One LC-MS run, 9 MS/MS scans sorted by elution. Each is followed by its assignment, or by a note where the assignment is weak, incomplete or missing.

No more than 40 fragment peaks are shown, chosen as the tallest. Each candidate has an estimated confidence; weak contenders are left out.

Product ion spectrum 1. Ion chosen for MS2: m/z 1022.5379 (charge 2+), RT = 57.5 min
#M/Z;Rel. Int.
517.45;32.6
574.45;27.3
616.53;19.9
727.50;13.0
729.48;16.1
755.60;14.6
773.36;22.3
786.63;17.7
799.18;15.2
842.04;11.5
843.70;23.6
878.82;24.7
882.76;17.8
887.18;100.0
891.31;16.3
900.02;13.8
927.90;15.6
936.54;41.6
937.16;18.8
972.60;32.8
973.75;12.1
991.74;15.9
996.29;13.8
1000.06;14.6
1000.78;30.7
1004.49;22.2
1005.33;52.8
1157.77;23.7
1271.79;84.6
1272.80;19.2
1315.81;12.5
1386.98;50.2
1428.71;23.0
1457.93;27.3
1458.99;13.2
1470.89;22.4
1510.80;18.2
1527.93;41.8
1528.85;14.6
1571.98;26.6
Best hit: TAVSNNADNK[Carbamidomethyl]NELVSLAVK
Confidence: likely
Observed mass: 2043.061 Da
Peak annotations:
517.45: y5
616.53: y6
972.60: y9
1157.77: y10
1271.79: y11
1386.98: y12
1457.93: y13
1571.98: y14
786.63: y14 2+
843.70: y15 2+
887.18: y16 2+
936.54: y17 2+
773.36: b8
1315.81: b12
1428.71: b13
1527.93: b14
900.02: b17 2+
1510.80: b14-NH3
729.48: y7 or y13 2+
973.75: y9 isotope
1272.80: y11 isotope
1458.99: y13 isotope
1528.85: b14 isotope

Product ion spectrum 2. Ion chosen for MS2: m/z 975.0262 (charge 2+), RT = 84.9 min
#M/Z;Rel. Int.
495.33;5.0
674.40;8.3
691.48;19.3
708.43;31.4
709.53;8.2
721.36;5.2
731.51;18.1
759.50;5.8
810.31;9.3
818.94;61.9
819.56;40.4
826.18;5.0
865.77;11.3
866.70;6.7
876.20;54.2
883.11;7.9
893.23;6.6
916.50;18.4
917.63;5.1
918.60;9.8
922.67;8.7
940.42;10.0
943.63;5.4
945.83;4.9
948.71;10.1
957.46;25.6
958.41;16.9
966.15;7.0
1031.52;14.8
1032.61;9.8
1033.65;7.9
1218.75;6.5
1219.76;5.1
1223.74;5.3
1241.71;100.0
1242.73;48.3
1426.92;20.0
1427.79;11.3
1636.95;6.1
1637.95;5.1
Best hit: VVNPLGQPIDGQGPIN[Deamidated]TTK
Confidence: likely
Observed mass: 1948.038 Da
Peak annotations:
674.40: y6
731.51: y7
916.50: y9
1031.52: y10
1241.71: y12
1426.92: y14
1636.95: y16
818.94: y16 2+
876.20: y17 2+
708.43: b7
918.60: b9
1033.65: b10
1218.75: b12
1223.74: y12-H2O
691.48: b7-NH3
495.33: a5
966.15: parent-H2O 2+
709.53: b7 isotope
917.63: y9 isotope
1032.61: y10 isotope
1219.76: b12 isotope
1242.73: y12 isotope
1427.79: y14 isotope
1637.95: y16 isotope

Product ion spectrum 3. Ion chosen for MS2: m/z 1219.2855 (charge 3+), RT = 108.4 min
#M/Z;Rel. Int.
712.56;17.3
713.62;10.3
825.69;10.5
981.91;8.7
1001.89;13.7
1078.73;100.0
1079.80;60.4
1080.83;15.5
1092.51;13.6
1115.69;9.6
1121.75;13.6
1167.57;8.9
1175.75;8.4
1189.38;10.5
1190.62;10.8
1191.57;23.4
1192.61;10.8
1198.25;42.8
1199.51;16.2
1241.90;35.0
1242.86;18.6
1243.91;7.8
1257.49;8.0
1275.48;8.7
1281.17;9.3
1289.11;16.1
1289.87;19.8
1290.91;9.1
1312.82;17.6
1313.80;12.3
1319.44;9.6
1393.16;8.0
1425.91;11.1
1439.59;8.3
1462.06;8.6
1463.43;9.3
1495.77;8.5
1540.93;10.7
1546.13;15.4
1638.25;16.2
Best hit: M[Oxidation]FSPSPAHFGAEPNSNTNVIDLAYPGVLPVVNKR with an M+1 precursor
Confidence: possible
Not ruled out: M[Oxidation]FSPSPAHFGAEPNSN[Deamidated]TNVIDLAYPGVLPVVNKR [unlikely]; M[Oxidation]FSPSPAHFGAEPN[Deamidated]SNTNVIDLAYPGVLPVVNKR [unlikely]; M[Oxidation]FSPSPAHFGAEPNSNTN[Deamidated]VIDLAYPGVLPVVNKR [unlikely]
Observed mass: 3654.835 Da (M+1 peak)
Peak annotations, assuming the first:
712.56: y6
825.69: y7
1078.73: y10
1241.90: y11
1312.82: y12
1425.91: y13
1540.93: y14
1190.62: y22 2+
1319.44: y25 2+
1393.16: y26 2+
1275.48: b12
1001.89: b19 2+
1115.69: b21 2+
1289.11: b24 2+
1463.43: b28-H2O 2+
713.62: y6 isotope
1079.80: y10 isotope
1242.86: y11 isotope
1313.80: y12 isotope

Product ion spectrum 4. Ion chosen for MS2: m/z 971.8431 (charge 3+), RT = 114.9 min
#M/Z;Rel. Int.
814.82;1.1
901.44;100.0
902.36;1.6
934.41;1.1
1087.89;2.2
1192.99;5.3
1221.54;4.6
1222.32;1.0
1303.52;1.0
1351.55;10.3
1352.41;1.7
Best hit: IVPYGPIEISPAAQGVH[Carbamidomethyl]YGQSVFEGLK
Confidence: unlikely
Not ruled out: [Carbamidomethyl]-IVPYGPIEISPAAQGVHYGQSVFEGLK [unlikely]
Observed mass: 2912.507 Da
Peak annotations, assuming the first:
1087.89: y20 2+
1192.99: y22 2+
1221.54: y23 2+
1351.55: y25 2+
901.44: y25 3+

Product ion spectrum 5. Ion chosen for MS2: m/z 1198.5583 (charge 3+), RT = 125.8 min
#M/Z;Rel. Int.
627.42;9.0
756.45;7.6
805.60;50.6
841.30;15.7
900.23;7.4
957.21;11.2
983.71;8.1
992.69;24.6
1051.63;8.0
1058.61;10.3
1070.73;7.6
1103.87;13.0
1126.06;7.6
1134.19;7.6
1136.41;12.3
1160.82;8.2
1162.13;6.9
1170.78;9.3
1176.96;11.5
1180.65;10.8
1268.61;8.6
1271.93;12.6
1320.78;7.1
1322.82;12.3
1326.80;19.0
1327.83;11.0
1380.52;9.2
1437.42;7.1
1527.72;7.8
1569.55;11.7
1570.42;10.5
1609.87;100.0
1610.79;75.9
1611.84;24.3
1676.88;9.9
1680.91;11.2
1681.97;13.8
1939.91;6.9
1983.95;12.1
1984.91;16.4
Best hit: IKVN[Deamidated]GGGC[Carbamidomethyl]TGLTYGM[Oxidation]GAEEAPGENDEVLEYFGLK with an M+1 precursor
Confidence: possible
Observed mass: 3592.653 Da (M+1 peak)
Peak annotations:
756.45: y6
1326.80: y11
1609.87: y14
805.60: y14 2+
1680.91: y15
841.30: y15 2+
1136.41: y21 2+
1569.55: y30 2+
1160.82: y33 3+
1058.61: b11
1322.82: b13
957.21: b19 2+
1983.95: b20
992.69: b20 2+
1134.19: b23 2+
983.71: b20-H2O 2+
627.42: y5 or b7
1327.83: y11 isotope
1610.79: y14 isotope
1681.97: y15 isotope
1984.91: b20 isotope

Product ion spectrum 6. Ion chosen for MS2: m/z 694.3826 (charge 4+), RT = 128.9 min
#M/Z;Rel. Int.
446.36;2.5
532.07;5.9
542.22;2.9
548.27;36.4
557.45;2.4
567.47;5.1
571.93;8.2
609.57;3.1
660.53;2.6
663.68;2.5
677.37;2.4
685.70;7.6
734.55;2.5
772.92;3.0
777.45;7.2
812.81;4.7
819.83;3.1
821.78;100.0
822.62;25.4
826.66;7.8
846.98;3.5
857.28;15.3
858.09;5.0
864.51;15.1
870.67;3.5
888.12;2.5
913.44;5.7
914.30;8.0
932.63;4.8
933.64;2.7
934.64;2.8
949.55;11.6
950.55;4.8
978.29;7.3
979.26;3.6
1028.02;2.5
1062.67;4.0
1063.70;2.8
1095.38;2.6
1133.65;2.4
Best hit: LANFGAFVEIAPGVQGLVH[Carbamidomethyl]ISEIAHK
Confidence: unlikely
Not ruled out: LANFGAFVEIAPGVQGLVHISEIAH[Carbamidomethyl]K [unlikely]
Observed mass: 2773.501 Da
Peak annotations, assuming the first:
772.92: y14 2+
821.78: y15 2+
548.27: y15 3+
857.28: y16 2+
571.93: y16 3+
913.44: y17 2+
978.29: y18 2+
864.51: y24 3+
446.36: b4
949.55: b9
1062.67: b10
1133.65: b11
950.55: b9 isotope
1063.70: b10 isotope

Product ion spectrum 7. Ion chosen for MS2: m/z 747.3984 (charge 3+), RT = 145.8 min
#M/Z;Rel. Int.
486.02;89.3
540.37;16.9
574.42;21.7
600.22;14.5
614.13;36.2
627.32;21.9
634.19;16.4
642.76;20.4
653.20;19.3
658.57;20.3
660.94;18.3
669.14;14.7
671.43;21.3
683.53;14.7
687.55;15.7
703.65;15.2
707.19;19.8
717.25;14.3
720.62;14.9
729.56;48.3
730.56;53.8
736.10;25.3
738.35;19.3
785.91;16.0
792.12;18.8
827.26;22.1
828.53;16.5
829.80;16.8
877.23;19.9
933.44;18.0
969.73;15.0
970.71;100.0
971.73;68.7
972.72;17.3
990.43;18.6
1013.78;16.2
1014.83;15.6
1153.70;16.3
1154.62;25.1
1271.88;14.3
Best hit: SIEEIVANLDSVPAN[Deamidated]IQTAVR
Confidence: likely
Observed mass: 2239.173 Da
Peak annotations:
574.42: y5
687.55: y6
970.71: y9
486.02: y9 2+
1271.88: y12
785.91: y15 2+
671.43: b6
969.73: b9
828.53: a8
971.73: y9 isotope

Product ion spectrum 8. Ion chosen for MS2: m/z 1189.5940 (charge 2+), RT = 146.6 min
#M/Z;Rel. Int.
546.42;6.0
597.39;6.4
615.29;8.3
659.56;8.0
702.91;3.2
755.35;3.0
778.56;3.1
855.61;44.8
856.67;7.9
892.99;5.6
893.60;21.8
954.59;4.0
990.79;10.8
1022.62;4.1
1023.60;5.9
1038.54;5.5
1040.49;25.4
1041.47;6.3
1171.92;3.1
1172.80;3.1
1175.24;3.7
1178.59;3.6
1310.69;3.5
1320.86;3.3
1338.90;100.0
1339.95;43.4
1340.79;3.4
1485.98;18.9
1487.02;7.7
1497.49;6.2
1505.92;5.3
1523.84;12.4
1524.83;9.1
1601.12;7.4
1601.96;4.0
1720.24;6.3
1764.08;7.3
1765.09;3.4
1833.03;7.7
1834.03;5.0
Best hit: [Carbamidomethyl]-DLLSEYDFPGDDVPVIAGSALK
Confidence: unlikely
Observed mass: 2377.173 Da
Peak annotations:
546.42: y6
659.56: y7
855.61: y9
954.59: y10
1338.90: y14
1485.98: y15
1601.12: y16
1764.08: y17
990.79: y19 2+
615.29: b5
778.56: b6
893.60: b7
1040.49: b8
1523.84: b13
1833.03: b16
1320.86: y14-H2O
597.39: b5-H2O
1022.62: b8-H2O
1023.60: b8-NH3
1505.92: b13-H2O
856.67: y9 isotope
1041.47: b8 isotope
1339.95: y14 isotope
1487.02: y15 isotope
1524.83: b13 isotope
1601.96: y16 isotope
1765.09: y17 isotope
1834.03: b16 isotope

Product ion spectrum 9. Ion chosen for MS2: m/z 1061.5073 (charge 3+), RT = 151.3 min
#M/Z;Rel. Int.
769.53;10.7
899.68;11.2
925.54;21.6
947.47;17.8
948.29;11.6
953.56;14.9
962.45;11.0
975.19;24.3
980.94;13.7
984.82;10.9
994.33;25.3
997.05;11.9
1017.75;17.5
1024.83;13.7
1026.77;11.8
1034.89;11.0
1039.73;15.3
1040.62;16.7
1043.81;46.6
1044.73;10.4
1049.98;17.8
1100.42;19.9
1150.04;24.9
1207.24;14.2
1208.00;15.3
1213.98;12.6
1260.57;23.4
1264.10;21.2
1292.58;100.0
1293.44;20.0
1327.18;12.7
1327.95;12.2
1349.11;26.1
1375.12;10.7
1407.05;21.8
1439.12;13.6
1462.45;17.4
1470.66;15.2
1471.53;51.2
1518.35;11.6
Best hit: IQEDIGLDVLVHGEFERN[Deamidated]DM[Oxidation]VEFFGEK
Confidence: probable
Error: +2.7 ppm; Matched intensity: 48%; Protein match: 5-methyltetrahydropteroyltriglutamate--homocysteine methyltransferase (metE, A6QE38); Observed mass: 3181.500 Da
Peak annotations:
994.33: y16 2+
1043.81: y17 2+
1150.04: y19 2+
1208.00: y20 2+
1264.10: y21 2+
1292.58: y22 2+
1349.11: y23 2+
1407.05: y24 2+
1471.53: y25 2+
769.53: b7
1213.98: b21 2+
1100.42: y18 2+ or y9-NH3

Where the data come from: The material is from Staphylococcus aureus subsp. aureus str. Newman. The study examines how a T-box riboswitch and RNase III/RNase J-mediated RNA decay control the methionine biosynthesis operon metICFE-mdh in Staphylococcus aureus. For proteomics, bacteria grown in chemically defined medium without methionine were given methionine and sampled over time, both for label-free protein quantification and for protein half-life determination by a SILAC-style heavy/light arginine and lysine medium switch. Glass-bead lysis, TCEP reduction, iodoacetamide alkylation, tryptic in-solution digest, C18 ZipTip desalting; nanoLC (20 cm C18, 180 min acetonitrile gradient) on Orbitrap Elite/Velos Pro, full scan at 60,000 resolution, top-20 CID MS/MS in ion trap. Experimental condition: strain: Newman; material: cells; medium: chemically defined medium without methionine; treatment: methionine addition after methionine deprivation; dose: 10 mM methionine; time: 60 min after methionine addition; method: Orbitrap Elite, label-free. The peptides result from digestion with trypsin. Fragmentation by CID. The fragment scans are low resolution (about ±0.5 m/z).